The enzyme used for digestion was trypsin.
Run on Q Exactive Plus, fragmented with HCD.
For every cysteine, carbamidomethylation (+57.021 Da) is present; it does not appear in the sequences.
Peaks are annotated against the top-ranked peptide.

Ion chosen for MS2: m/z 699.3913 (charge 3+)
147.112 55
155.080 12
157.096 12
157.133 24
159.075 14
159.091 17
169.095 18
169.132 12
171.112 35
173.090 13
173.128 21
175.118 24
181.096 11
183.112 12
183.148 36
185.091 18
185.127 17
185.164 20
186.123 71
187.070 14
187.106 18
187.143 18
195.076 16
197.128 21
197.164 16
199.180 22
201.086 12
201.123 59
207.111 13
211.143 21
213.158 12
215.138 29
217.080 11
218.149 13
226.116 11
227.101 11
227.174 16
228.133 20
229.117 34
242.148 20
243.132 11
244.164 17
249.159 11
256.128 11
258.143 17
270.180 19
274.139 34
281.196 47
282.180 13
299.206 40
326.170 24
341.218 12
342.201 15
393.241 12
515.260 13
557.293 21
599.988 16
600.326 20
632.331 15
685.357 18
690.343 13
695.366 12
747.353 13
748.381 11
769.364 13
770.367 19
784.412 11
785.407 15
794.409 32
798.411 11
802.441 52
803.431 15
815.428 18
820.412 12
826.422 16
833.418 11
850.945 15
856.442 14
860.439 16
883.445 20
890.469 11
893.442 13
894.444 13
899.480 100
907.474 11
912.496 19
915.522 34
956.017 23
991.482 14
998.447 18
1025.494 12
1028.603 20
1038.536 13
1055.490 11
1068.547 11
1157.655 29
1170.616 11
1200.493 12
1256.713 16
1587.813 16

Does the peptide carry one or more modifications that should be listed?
Yes. Present: deamidation on N6 and deamidation on Q18.

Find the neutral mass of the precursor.
Computed: 2095.152 Da. Method: (m/z − 1.00728) × 3.

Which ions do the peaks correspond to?
- y1 +K, 147.112
- y5, 632.331
- y7 +GI, 802.441
- y8 +L, 915.522
- y9 +I, 1028.603
- y10 +E, 1157.655
- y11 +V, 1256.713
- y14 +N[Deamidated]SE, 1587.813
- y14 2+, 794.409
- y15 2+ +I, 850.945
- y16 2+ +P, 899.480
- y16 3+, 599.988
- y17 2+ +L, 956.017
- b2 +GK, 186.123
- b3 +L, 299.206
- b10, 1068.547
- y2-H2O, 258.143
- y7-NH3, 785.407
- y16-H2O 2+, 890.469
- b2-NH3, 169.095
- b3-H2O, 281.196
- b3-NH3, 282.180
- internal PIN[Deamidated], 326.170
- internal VEI, 342.201
- y16 3+ 13C, 600.326

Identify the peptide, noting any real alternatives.
GKLPIN[Deamidated]SEVEILGIREAQ[Deamidated]K (prob. 0.95)